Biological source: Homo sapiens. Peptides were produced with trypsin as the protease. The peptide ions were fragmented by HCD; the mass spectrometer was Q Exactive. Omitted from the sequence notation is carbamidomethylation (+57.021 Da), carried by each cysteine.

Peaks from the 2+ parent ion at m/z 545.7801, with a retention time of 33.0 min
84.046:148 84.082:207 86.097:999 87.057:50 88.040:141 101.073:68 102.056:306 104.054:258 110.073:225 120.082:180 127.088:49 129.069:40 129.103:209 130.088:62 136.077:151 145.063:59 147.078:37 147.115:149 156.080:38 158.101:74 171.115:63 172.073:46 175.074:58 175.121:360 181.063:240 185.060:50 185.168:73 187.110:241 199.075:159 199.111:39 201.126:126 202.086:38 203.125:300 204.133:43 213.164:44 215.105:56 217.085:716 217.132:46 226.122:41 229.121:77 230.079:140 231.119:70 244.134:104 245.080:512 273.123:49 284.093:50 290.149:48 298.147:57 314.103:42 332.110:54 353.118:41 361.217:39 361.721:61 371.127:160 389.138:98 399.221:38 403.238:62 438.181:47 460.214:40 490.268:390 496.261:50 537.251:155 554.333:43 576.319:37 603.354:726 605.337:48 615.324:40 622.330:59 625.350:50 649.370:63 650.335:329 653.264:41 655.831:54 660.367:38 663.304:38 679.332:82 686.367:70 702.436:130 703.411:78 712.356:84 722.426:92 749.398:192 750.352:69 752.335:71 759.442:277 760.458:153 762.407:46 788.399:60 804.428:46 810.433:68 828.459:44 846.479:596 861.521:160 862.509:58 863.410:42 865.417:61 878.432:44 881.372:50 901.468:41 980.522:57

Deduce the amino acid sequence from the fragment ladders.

For the precursor at m/z 545.7801 in charge state 2+, the neutral mass is 1089.546 Da.

Series: y; read from: C-terminus; start: water plus a proton (19.018):
y1 175.121: +156.103 = R
y2 290.149: +115.028 = D
y3 403.238: +113.089 = L/I
y4 490.268: +87.030 = S
y5 603.354: +113.086 = L/I
y? 759.442: +156.088 = perhaps R, or G + V (order unknown)
y? 846.479: +87.037 = S
Between the last y ion and the whole peptide (MH+): 244.07 = perhaps D + E, or M(+15.99) + P (order unknown)

Take a proton (1.007) as the start and read the b series from the N-terminus:
b2 245.080: +244.073 = perhaps D + E, or M(+15.99) + P (order unknown)
b3 332.110: +87.030 = S
b4 389.138: +57.028 = G

Joining the ladders at b 389.138 and y 603.354: 99.07 = V

The steps fix {244.073}SGVLSLDR, where a mass stands for residues that they leave open. L = Leu or Ile.

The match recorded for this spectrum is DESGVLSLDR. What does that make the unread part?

244.073 = DE (calculated 244.070)
Peptide mass: 1089.530 Da (calculated).

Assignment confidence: 0.99
What each peak is: y1+ (175.121), y2+ (290.149), y3+ (403.238), y4+ (490.268), y5+ (603.354), y7+ (759.442), y8+ (846.479), b2+ (245.080), b3+ (332.110), b4+ (389.138), y2-NH3+ (273.123), b3-H2O+ (314.103), b4-H2O+ (371.127), a1+ (88.040), a2+ (217.085), int SG (145.063), int VL-CO (185.168), int LS (201.126), int VL (213.164), int SGV-H2O (226.122), int LD (229.121), int SGV (244.134), E-H2O immonium (84.046), L/I immonium (86.097), E immonium (102.056)